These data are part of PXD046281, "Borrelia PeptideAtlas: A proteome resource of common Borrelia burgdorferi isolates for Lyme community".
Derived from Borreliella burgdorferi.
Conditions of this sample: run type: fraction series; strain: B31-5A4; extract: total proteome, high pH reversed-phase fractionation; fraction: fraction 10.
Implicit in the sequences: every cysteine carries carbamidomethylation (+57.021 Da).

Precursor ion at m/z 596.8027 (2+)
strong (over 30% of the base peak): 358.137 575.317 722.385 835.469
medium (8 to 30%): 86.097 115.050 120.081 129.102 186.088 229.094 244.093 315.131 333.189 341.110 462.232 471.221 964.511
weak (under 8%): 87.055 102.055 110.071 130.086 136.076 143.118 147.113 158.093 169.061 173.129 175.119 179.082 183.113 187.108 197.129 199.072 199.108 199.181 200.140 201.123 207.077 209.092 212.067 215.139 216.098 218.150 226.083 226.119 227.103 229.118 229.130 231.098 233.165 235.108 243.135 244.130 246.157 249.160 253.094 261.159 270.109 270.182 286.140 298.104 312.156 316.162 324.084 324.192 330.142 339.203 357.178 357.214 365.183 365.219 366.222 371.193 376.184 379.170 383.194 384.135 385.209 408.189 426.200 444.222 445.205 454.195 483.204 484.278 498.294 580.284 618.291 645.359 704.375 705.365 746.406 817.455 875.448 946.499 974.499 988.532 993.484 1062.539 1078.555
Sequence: [Acetyl]-AN[Deamidated]ELFLESAR (90%)
Modified residues: acetylation on the N-terminus and deamidation on N2 | Monoisotopic mass: 1191.5772 Da | Error: +11.5 ppm | Share of listed intensity explained: 49% | Backbone bonds with an ion: 8 of 9
Annotated peaks: y6 at 722.385; y7 at 835.469; y5 at 575.317; y4 at 462.232; Imm-L/I at 86.097; y3 at 333.189; y8 at 964.511; Imm-F at 120.081; y1 at 175.119; Imm-E at 102.055; int. LF at 261.159; int. LF-CO at 233.165; int. EL-CO at 215.139; y6-H2O at 704.375; y2 at 246.157; y1-NH3 at 158.093; y8-H2O at 946.499; y6-NH3 at 705.365; int. EL at 243.135; y3-NH3 at 316.162; y4-NH3 at 445.205; y4-H2O at 444.222; y2-NH3 at 229.130; y7-H2O at 817.455